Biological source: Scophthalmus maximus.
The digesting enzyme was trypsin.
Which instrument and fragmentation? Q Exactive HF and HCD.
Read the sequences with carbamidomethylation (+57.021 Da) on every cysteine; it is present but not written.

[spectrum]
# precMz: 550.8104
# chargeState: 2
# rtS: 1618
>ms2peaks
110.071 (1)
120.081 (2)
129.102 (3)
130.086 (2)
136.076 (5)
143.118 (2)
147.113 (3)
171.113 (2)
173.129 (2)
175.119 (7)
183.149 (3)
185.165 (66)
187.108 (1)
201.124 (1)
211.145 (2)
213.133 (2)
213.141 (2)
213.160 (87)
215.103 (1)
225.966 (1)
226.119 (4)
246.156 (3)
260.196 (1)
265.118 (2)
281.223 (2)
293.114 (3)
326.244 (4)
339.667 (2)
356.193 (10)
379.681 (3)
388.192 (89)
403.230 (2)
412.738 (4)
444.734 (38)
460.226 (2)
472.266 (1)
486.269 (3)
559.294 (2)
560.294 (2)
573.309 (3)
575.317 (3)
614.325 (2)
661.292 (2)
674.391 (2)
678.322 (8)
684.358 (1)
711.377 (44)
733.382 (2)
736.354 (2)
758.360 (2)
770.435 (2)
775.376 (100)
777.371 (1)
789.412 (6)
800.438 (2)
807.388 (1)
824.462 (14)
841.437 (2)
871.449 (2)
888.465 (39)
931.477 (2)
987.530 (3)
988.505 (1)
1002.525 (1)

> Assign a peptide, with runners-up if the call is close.
LVLPQM[Oxidation]VER (0.99)

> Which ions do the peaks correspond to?
175.12,y(1)
183.15,internal LP-CO
185.17,a(2)
211.15,internal LP
213.16,b(2)
226.12,internal PQ
326.24,b(3)
339.67,y(5)(2+)
356.19,y(6)-CH4SO(2+)
379.68,y(6)-NH3(2+)
388.19,y(6)(2+)
403.23,y(3)
412.74,y(7)-CH4SO(2+)
444.73,y(7)(2+)
486.27,y(4)-CH4SO
614.33,y(5)-CH4SO
661.29,y(5)-NH3
678.32,y(5)
711.38,y(6)-CH4SO
775.38,y(6)
824.46,y(7)-CH4SO
888.47,y(7)
987.53,y(8)

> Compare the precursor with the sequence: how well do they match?
The computed m/z is 550.8103; the error is therefore +0.3 ppm.

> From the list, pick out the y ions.
y1, y3, y5, y6, y7 and y8.

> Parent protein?
Uncharacterized protein (F2P81_004188, A0A6A4TJ11), residues 177 to 185 (other genes whose proteins hold it: 2).

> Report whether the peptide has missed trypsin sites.
None.